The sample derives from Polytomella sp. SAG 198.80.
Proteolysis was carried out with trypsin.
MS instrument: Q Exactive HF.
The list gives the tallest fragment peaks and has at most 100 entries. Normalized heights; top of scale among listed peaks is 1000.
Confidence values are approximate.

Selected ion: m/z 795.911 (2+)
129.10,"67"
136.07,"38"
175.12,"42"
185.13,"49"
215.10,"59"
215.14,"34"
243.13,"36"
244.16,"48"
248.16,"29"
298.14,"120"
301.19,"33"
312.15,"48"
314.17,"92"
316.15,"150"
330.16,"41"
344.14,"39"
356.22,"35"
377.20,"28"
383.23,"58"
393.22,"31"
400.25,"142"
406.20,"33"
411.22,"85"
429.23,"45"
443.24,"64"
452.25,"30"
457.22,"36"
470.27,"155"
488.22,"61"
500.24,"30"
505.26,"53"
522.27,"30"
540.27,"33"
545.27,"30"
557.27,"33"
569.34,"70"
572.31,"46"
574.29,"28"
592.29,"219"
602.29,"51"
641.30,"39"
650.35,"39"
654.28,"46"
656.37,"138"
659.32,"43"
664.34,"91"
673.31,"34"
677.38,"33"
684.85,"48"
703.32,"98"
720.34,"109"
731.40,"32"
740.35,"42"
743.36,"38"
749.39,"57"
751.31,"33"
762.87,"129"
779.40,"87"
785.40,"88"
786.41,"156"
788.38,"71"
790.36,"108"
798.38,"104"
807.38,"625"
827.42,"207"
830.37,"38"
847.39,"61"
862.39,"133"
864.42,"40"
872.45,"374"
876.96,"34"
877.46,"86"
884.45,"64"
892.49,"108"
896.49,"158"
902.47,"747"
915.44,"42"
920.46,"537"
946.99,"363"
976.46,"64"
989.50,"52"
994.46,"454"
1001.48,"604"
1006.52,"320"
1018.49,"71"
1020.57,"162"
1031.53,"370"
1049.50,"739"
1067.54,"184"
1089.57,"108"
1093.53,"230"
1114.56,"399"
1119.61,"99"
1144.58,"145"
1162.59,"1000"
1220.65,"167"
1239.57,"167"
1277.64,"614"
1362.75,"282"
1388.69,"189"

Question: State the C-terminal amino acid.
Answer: R (arginine).

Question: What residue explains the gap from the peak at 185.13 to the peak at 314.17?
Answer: Gap: 129.04 | Match: glutamate (E) | Residue mass: 129.04

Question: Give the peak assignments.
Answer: 175.12 -> y1 | 470.27 -> y4 | 569.34 -> y5 | 656.37 -> y6 | 872.45 -> y8 | 1001.48 -> y9 | 1114.56 -> y10 | 1277.64 -> y11 | 185.13 -> b2 | 314.17 -> b3 | 452.25 -> y4-H2O | 572.31 -> b5-H2O | 788.38 -> b7-H2O | 298.14 -> int. ESV-H2O | 312.15 -> int. LES-H2O | 316.15 -> int. ESV | 330.16 -> int. LES | 406.20 -> int. LEY | 136.07 -> immonium Y

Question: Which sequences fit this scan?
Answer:
1. ALEYLESESVPTPR, probability 0.99
Looks chimeric with: VSANQVFC(+57.02)DINTPK, charge 2, m/z 796.89; its peaks: 244.16 -> y2 | 500.24 -> b5 | 847.39 -> y7 | 994.46 -> y8 | 1093.53 -> y9